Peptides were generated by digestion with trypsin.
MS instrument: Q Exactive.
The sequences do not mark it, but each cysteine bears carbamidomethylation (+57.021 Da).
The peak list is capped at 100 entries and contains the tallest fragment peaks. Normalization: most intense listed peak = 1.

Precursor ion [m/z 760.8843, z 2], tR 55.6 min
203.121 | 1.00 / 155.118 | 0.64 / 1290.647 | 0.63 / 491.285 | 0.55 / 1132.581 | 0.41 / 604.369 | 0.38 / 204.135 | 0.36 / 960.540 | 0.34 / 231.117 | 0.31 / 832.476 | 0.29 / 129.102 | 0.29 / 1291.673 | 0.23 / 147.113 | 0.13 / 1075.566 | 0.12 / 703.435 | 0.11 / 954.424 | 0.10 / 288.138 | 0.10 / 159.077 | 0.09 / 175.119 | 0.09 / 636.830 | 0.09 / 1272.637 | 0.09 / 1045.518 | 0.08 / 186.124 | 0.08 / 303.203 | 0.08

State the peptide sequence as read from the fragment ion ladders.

Precursor m/z 760.8843, charge 2+, neutral mass 1519.754 Da.

Here is the y series, read from the C-terminus and starting from water plus a proton (19.018):
y1 147.113: +128.095 = K
y2 204.135: +57.022 = G
y3 303.203: +99.068 = V
y5 491.285: +188.082 = a gap, perhaps S + T
y6 604.369: +113.084 = L/I
y7 703.435: +99.066 = V
y8 832.476: +129.041 = E
y(n) 960.540: +128.064 = a gap, perhaps Q, or A + G
y(n) 1075.566: +115.026 = D
y(n) 1132.581: +57.015 = G
y(n) 1290.647: +158.066 = a gap, perhaps A + S, or G + T
The last y ion falls 230.11 short of MH+, which corresponds to a gap, perhaps M + V

Beginning at a proton (1.007), read the b ions from the N-terminus:
b2 231.117: +230.110 = a gap, perhaps E + T, or M + V
b3 288.138: +57.021 = G

The complement of y 1132.581 lies 101.05 from b 288.138: T

Combined: <gap 230.110>GTGD<gap 128.064>EVL<gap 188.082>VGK. These steps give only the mass of each gap. I and L are not distinguished.

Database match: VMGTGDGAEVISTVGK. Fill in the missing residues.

VM weighs 230.109, for the gap of 230.110.
GA weighs 128.059, for the gap of 128.064.
ST weighs 188.080, for the gap of 188.082.
Total: 1519.755 Da calculated, 1519.754 Da from the precursor.

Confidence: 99%
Matched peaks: [(129.102, "y1-18"), (147.113, "y1"), (159.077, "internal-GT"), (186.124, "y2-18"), (203.121, "a2"), (204.135, "y2"), (231.117, "b2"), (288.138, "b3"), (303.203, "y3"), (491.285, "y5"), (604.369, "y6"), (636.830, "y14-18(2+)"), (703.435, "y7"), (832.476, "y8"), (960.540, "y10"), (1075.566, "y11"), (1132.581, "y12"), (1272.637, "y14-18"), (1290.647, "y14")]